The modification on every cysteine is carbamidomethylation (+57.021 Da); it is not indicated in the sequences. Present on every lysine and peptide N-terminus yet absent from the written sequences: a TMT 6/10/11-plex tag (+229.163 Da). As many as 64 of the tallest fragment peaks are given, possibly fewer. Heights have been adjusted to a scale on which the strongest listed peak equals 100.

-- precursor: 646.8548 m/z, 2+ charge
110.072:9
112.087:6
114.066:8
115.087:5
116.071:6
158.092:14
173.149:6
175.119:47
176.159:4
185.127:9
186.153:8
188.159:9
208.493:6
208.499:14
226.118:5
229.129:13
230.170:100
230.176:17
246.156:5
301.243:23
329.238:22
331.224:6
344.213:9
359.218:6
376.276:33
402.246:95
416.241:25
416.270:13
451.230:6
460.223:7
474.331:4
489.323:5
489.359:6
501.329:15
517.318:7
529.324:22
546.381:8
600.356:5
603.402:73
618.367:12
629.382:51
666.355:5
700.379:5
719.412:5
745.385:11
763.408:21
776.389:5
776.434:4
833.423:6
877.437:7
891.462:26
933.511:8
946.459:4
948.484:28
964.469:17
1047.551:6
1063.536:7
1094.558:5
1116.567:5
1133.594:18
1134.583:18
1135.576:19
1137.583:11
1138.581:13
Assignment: VSTTTGDGVAR - 0.99
Cleavages seen: 10 of 10
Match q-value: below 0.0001
Protein match: DENN domain-containing protein 1A (DENND1A, Q8TEH3)
Protein positions: 300-310
Neutral mass: 1291.695 Da
Stretches of unproven order: none
Peak annotations:
110.072:9 "none"
112.087:6 "imm. R-NH3"
114.066:8 "none"
115.087:5 "none"
116.071:6 "none"
158.092:14 "y1-NH3"
173.149:6 "none"
175.119:47 "y1"
176.159:4 "none"
185.127:9 "none"
186.153:8 "none"
188.159:9 "none"
208.493:6 "none"
208.499:14 "none"
226.118:5 "none"
229.129:13 "y2-NH3"
230.170:100 "cleaved tag"
230.176:17 "none"
246.156:5 "y2"
301.243:23 "a1"
329.238:22 "b1"
331.224:6 "none"
344.213:9 "none"
359.218:6 "none"
376.276:33 "none"
402.246:95 "y4"
416.241:25 "none"
416.270:13 "b2"
451.230:6 "none"
460.223:7 "none"
474.331:4 "none"
489.323:5 "a3"
489.359:6 "none"
501.329:15 "none"
517.318:7 "b3"
529.324:22 "none"
546.381:8 "none"
600.356:5 "b4-H2O"
603.402:73 "none"
618.367:12 "b4"
629.382:51 "none"
666.355:5 "none"
700.379:5 "none"
719.412:5 "b5"
745.385:11 "none"
763.408:21 "none"
776.389:5 "y8"
776.434:4 "b6"
833.423:6 "none"
877.437:7 "y9"
891.462:26 "b7"
933.511:8 "none"
946.459:4 "y10-H2O"
948.484:28 "b8"
964.469:17 "y10"
1047.551:6 "b9"
1063.536:7 "none"
1094.558:5 "none"
1116.567:5 "none"
1133.594:18 "none"
1134.583:18 "none"
1135.576:19 "none"
1137.583:11 "none"
1138.581:13 "none"

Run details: The sample analysed here came from Homo sapiens. Conditions of this sample: run type: fraction series; material: cells; fraction: 2. Digestion of the proteins employed trypsin. Spectra were acquired by HCD fragmentation; the instrument was Q Exactive HF.